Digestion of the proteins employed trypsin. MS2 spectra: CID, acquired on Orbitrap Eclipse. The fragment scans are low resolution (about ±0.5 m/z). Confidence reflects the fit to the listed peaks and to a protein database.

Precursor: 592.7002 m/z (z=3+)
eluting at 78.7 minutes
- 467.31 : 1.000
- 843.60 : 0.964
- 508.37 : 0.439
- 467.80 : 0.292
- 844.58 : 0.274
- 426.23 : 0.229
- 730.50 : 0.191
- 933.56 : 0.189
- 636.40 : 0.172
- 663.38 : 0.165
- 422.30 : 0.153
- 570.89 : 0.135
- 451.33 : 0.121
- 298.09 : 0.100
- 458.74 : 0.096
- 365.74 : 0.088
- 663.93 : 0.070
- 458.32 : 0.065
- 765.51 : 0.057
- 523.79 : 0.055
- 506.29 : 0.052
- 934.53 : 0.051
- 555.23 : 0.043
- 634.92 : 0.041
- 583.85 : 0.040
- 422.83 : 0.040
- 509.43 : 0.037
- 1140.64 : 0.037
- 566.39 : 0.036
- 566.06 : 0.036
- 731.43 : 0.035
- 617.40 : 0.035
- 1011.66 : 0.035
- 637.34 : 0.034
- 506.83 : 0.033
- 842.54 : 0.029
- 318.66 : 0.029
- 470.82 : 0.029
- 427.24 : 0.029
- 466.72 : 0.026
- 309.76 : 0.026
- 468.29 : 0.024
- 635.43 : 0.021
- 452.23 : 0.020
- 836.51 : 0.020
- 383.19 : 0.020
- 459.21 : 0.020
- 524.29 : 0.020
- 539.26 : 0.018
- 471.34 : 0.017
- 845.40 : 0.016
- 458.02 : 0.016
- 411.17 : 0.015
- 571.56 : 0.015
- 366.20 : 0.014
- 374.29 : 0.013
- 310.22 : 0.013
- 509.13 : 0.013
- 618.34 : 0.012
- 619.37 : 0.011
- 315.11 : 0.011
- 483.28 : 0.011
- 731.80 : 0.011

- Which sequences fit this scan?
  (tmtpro)-AIAGLLPAEQGK(tmtpro) (99%)

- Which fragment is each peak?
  {"365.74": "b5^2", "422.30": "b6^2", "451.33": "y1", "452.23": "y1 isotope", "458.32": "y6-H2O^2", "467.31": "y6^2", "470.82": "b7^2", "506.29": "b8^2", "508.37": "y2", "523.79": "y7^2", "570.89": "b9^2", "617.40": "b4", "634.92": "b10^2", "636.40": "y3", "637.34": "y3 isotope", "663.38": "b11^2", "730.50": "b5", "731.43": "b5 isotope", "765.51": "y4", "836.51": "y5", "843.60": "b6", "844.58": "b6 isotope", "933.56": "y6", "934.53": "y6 isotope", "1011.66": "b8", "1140.64": "b9"}

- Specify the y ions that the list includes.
  y1, y2, y3, y4, y5, y6 and y7.

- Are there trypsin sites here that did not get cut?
  Count: 0.

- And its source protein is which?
  Teichoic acid export ATP-binding protein TagH (KY5_7132, A0A291QK03), residues 96 to 107.

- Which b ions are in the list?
  b4, b5, b6, b7, b8, b9, b10 and b11.